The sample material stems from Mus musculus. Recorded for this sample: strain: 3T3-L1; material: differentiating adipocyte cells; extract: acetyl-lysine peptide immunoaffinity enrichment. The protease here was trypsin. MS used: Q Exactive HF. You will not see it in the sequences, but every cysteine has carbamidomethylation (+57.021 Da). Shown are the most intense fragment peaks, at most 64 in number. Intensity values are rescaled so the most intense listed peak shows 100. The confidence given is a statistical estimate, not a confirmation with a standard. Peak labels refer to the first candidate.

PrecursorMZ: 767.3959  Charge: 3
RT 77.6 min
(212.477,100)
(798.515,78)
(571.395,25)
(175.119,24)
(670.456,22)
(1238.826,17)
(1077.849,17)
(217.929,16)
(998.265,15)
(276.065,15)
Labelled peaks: y1 at 175.12 | y4 at 571.40 | y5 at 670.46 | y7 at 798.52 | int. DC at 276.07
Proposed peptide: STVPHAYATADCDLGAVLK[Propionyl]VR [40%]
Neutral mass: 2299.166 Da